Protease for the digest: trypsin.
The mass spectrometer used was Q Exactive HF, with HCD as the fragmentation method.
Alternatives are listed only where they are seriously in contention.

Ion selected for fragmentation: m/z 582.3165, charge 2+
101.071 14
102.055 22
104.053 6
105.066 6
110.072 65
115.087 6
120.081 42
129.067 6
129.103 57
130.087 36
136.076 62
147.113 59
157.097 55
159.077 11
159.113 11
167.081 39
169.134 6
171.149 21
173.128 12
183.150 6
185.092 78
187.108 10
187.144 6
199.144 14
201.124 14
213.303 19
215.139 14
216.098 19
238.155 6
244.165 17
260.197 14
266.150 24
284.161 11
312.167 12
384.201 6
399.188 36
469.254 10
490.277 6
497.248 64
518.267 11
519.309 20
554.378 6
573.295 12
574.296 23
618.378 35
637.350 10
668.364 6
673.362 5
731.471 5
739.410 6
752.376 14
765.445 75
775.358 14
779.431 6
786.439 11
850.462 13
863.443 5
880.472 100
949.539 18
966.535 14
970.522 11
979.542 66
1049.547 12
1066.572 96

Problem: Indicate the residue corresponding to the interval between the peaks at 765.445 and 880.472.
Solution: That is a gap of 115.027, so it matches aspartate (D) (residue mass 115.027).

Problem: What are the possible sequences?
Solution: PSVDFVCRLK [0.99]

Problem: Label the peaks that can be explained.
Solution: 120.081 -> imm. F, 129.103 -> y(1)-H2O, 130.087 -> y(1)-NH3, 147.113 -> y(1), 157.097 -> a(2), 159.113 -> SV-CO internal, 167.081 -> b(2)-H2O, 185.092 -> b(2), 187.108 -> SV internal, 260.197 -> y(2), 266.150 -> b(3)-H2O, 284.161 -> b(3), 399.188 -> b(4), 490.277 -> y(8)++, 519.309 -> y(4), 618.378 -> y(5), 765.445 -> y(6), 863.443 -> y(7)-NH3, 880.472 -> y(7), 979.542 -> y(8), 1049.547 -> y(9)-NH3, 1066.572 -> y(9)

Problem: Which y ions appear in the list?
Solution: y1, y2, y4, y5, y6, y7, y8 and y9.

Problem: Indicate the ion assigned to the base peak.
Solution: m/z 880.472: y(7), the last 7 residues (DFVCRLK), charge 1+.

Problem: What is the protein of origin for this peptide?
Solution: Glutathione S-transferase LANCL1 (Lancl1, O89112), residues 246 to 255.

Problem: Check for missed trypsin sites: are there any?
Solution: 1, on the C-terminal side of R8.